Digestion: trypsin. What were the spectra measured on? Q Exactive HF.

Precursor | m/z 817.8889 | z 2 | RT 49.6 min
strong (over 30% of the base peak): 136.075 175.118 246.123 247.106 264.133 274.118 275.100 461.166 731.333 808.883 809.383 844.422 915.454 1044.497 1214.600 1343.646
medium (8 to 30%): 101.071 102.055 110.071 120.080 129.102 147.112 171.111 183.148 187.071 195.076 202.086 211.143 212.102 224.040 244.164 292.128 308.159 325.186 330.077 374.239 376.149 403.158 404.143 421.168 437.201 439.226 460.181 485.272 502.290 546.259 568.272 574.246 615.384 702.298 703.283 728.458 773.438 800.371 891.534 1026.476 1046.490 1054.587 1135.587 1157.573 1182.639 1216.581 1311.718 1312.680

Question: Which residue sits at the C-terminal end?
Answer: Residue: arginine (R).

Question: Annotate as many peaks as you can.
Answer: {"y8": 1044.497, "y7": 915.454, "y10": 1214.600, "y5": 731.333, "a2": 264.133, "y11": 1343.646, "parent-18^2+ 13C": 809.383, "b4-17": 461.166, "y6": 844.422, "Imm-Y": 136.075, "parent-18^2+": 808.883, "b2-17": 275.100, "b2-18": 274.118, "y1": 175.118, "y3": 439.226, "y4": 568.272, "b3-18": 403.158, "internal EG": 187.071, "Imm-E": 102.055, "b2": 292.128, "b5-17": 574.246, "b3-17": 404.143, "y9": 1157.573, "b3": 421.168, "b4-18": 460.181, "a1": 101.071, "b6-17": 703.283, "internal GL": 171.111, "y8-18": 1026.476, "b6-18": 702.298}

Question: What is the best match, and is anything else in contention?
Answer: QYEGLEALYETYR, probability 0.99

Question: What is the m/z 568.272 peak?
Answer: The ion y4 gives the peak at m/z 568.272; it corresponds to the last 4 residues (ETYR), charge 1+.

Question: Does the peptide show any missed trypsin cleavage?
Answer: None present.

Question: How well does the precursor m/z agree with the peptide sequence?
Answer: Using the theoretical m/z of 817.8885, one obtains an error of +0.5 ppm.

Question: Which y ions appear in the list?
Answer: y1, y3, y4, y5, y6, y7, y8, y9, y10 and y11.